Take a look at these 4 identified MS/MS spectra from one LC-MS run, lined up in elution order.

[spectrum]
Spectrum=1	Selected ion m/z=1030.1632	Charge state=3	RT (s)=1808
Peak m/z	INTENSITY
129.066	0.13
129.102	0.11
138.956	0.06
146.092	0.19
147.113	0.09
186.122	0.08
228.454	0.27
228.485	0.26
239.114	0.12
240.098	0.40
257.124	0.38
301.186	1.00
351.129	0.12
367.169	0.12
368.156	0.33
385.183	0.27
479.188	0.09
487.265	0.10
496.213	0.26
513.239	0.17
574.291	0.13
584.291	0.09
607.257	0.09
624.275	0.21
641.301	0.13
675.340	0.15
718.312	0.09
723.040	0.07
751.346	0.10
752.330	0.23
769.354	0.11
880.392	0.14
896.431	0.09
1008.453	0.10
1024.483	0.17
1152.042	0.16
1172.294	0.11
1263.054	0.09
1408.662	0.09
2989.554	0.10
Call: QQQQQQQQQQQQQQQQQHVTSWPGK, highly likely, 90%
Chemical formula: C127H198N46O45
Bond coverage: 11 of 24
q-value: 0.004
Peptide ends: one end was not made by the enzyme
Matched peaks: 129.102 y1-H2O+; 147.113 y1+; 186.122 y2-H2O+; 239.114 b2-H2O+; 240.098 b2-NH3+; 257.124 b2+; 301.186 y3+; 367.169 b3-H2O+; 368.156 b3-NH3+; 385.183 b3+; 487.265 y4+; 496.213 b4-NH3+; 513.239 b4+; 574.291 y5+; 584.291 y10++; 624.275 b5-NH3+; 641.301 b5+; 675.340 y6+; 751.346 b6-H2O+; 752.330 b6-NH3+; 769.354 b6+; 880.392 b7-NH3+; 1008.453 b8-NH3+; 1024.483 p-NH3+++; 1152.042 y19-NH3++

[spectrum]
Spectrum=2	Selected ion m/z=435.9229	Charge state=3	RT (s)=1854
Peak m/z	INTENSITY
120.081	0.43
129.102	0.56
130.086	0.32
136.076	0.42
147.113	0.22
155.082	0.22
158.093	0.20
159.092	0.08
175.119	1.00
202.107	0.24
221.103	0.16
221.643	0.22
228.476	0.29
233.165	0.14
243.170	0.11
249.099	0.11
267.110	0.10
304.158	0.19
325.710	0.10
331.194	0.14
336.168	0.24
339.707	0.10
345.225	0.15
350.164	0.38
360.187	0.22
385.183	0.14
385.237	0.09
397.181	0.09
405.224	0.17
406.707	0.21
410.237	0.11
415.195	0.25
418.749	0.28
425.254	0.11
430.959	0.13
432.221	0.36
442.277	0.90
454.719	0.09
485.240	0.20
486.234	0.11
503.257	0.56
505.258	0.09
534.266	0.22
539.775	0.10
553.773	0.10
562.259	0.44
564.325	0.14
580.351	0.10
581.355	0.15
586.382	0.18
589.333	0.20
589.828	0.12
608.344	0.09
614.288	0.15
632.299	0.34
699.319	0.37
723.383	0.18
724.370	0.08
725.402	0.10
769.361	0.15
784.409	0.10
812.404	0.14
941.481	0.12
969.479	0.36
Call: KQRPAPWPGLR, almost certain, 99%
Chemical formula: C60H96N20O13
Bond coverage: 6 of 10
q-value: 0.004
Peptide ends: one end was not made by the enzyme
Matched peaks: 120.081 b2-H2O++; 158.093 y1-NH3+; 159.092 imm W; 175.119 y1+; 221.643 y4++; 331.194 b6-NH3++; 339.707 b6++; 345.225 y3+; 425.254 y4-NH3+; 442.277 y4+; 564.325 b5-NH3+; 581.355 b5+; 589.333 y10++; 725.402 y6+

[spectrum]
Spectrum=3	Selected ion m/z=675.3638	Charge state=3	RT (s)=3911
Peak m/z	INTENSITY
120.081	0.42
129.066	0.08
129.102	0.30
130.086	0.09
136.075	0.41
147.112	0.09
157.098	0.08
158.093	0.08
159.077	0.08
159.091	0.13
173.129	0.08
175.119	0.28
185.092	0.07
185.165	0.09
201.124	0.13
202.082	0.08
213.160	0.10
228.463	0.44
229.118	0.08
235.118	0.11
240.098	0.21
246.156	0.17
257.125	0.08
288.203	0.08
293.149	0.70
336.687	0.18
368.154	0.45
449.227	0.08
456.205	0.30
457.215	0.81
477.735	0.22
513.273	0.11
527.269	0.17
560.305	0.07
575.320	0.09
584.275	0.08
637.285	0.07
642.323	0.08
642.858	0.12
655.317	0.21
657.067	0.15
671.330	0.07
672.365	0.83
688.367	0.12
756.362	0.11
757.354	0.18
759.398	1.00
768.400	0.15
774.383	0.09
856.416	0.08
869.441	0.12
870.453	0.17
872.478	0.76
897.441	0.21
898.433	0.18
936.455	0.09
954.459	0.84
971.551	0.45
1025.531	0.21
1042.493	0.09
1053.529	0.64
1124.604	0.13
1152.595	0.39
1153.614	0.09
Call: SRPQDALEGVVLSPSLEAR, almost certain, 99%
Chemical formula: C86H146N26O30
Bond coverage: 12 of 18
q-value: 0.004
Peptide ends: one end was not made by the enzyme
Matched peaks: 129.102 int(GV-CO); 157.098 int(GV); 158.093 y1-NH3+; 173.129 int(LS-CO); 175.119 y1+; 185.092 int(SP); 185.165 int(VL-CO); 201.124 int(LS); 213.160 int(VL); 246.156 y2+; 336.687 y6++; 449.227 b8++; 477.735 b9++; 527.269 b10++; 575.320 y5+; 584.275 b5+; 655.317 b6+; 672.365 y6+; 759.398 y7+; 768.400 b7+; 869.441 a8+; 872.478 y8+; 897.441 b8+; 936.455 b9-H2O+; 954.459 b9+; 971.551 y9+; 1025.531 a10+; 1053.529 b10+; 1124.604 a11+; 1152.595 b11+

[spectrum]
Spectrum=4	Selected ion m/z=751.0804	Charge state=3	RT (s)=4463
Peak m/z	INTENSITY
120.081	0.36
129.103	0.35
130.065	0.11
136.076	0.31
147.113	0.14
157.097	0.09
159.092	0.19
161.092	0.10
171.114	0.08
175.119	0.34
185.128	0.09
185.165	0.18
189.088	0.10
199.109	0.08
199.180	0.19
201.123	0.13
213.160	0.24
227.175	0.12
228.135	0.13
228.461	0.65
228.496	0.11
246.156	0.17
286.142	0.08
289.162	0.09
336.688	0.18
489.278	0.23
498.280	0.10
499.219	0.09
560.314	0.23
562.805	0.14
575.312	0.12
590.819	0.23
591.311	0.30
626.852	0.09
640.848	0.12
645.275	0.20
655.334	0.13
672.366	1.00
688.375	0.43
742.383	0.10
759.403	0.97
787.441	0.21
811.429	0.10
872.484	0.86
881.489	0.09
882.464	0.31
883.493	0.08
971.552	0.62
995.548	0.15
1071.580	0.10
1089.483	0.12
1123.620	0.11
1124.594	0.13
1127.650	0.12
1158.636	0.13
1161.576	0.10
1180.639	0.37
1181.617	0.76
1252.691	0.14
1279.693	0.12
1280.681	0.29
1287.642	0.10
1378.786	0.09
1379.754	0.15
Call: LLSRPQ[Deamidated]DALEGVVLSPSLEAR, highly likely, 95%
Chemical formula: C98H167N27O33
Bond coverage: 13 of 20
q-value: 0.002
Matched peaks: 129.103 int(GV-CO); 157.097 int(GV); 175.119 y1+; 185.128 int(AL); 185.165 int(VL-CO); 199.180 a2+; 201.123 int(LS); 213.160 int(VL); 227.175 b2+; 246.156 y2+; 286.142 int(EGV); 336.688 y6++; 489.278 b9-H2O++; 498.280 b9++; 562.805 b10++; 575.312 y5+; 591.311 b11++; 640.848 b12++; 655.334 y6-NH3+; 672.366 y6+; 759.403 y7+; 811.429 b7+; 872.484 y8+; 882.464 b8+; 971.552 y9+; 995.548 b9+; 1124.594 b10+; 1127.650 y11+; 1181.617 b11+; 1252.691 a12+; 1280.681 b12+; 1379.754 b13+

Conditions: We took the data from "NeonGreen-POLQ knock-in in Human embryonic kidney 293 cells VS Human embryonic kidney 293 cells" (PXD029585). Derived from Homo sapiens. Sample details: strain: HEK-293T; material: nuclear extract; extract: mNeonGreen-Trap immunoprecipitation. Proteins were subjected to digestion with trypsin. Mass spectrometer Orbitrap Exploris 480, fragmentation HCD.